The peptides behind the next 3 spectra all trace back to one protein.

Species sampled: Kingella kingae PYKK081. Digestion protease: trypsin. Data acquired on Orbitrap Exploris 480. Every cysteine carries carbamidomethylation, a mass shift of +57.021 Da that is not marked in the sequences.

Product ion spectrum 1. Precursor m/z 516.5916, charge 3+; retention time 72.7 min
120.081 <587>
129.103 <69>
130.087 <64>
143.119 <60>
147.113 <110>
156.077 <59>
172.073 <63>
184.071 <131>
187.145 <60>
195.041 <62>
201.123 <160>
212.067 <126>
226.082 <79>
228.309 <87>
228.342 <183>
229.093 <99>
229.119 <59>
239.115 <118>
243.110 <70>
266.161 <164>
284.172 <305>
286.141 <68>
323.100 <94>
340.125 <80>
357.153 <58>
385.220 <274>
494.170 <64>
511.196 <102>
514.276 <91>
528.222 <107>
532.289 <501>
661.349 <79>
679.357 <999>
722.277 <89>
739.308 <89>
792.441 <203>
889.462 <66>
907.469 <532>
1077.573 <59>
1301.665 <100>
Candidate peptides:
  NNQNGLDIFFTHK	0.99
Fragment matches: y1 147.11 | y2 284.17 | y3 385.22 | y4 532.29 | y5 679.36 | y6 792.44 | y7 907.47 | y9 1077.57 | b2 229.09 | b3 357.15 | b5 528.22 | y1-H2O 129.10 | y1-NH3 130.09 | y2-H2O 266.16 | y4-H2O 514.28 | y5-H2O 661.35 | y7-H2O 889.46 | y11-H2O 1301.67 | b2-NH3 212.07 | b3-NH3 340.13 | b7-NH3 739.31 | internal-NG 172.07 | internal-LD-CO 201.12 | internal-LD 229.12 | internal-TH 239.12 | internal-NQ 243.11 | internal-GLD 286.14 | imm(F) 120.08

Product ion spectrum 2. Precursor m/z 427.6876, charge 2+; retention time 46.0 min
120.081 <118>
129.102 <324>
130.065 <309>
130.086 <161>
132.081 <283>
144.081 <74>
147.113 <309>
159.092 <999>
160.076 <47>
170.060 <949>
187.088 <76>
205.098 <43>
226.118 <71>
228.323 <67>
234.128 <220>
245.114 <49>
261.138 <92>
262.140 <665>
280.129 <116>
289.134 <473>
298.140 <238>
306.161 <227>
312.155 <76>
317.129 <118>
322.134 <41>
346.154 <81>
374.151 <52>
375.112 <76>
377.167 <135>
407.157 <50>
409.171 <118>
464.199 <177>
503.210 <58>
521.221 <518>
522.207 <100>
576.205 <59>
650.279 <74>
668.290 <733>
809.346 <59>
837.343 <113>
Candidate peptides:
  WFGSDDK	0.99
Fragment matches: y1 147.11 | y2 262.14 | y3 377.17 | y4 464.20 | y5 521.22 | y6 668.29 | y1-H2O 129.10 | y1-NH3 130.09 | y2-NH3 245.11 | y5-H2O 503.21 | y6-H2O 650.28 | a2 306.16 | internal-FG 205.10 | internal-FGSD 407.16 | imm(F) 120.08 | imm(W) 159.09

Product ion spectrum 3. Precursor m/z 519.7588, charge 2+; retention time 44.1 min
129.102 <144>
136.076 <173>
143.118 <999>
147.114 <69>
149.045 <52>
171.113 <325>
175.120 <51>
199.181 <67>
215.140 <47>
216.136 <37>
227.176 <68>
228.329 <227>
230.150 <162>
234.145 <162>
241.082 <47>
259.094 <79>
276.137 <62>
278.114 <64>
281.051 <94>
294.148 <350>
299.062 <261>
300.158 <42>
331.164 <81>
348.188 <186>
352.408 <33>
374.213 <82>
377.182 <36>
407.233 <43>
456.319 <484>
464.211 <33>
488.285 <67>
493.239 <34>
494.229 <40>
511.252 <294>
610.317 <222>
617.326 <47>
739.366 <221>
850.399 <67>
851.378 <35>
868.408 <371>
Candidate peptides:
  GLEEVYNSK	0.99
Fragment matches: y1 147.11 | y2 234.15 | y3 348.19 | y4 511.25 | y5 610.32 | y6 739.37 | y7 868.41 | b2 171.11 | b3 300.16 | y1-H2O 129.10 | y2-H2O 216.14 | y3-NH3 331.16 | y4-H2O 493.24 | y4-NH3 494.23 | y7-H2O 850.40 | y7-NH3 851.38 | a2 143.12 | internal-EE-H2O 241.08 | internal-EE 259.09 | internal-YN 278.11 | internal-VYN 377.18 | imm(Y) 136.08

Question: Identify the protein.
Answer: Lipoprotein (NCTC10529_01511, A0AAX2J5E4).

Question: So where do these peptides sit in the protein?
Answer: NNQNGLDIFFTHK (173-185), GLEEVYNSK (186-194), WFGSDDK (315-321).

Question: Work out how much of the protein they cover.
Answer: Of 373 residues, they cover 29 (8%).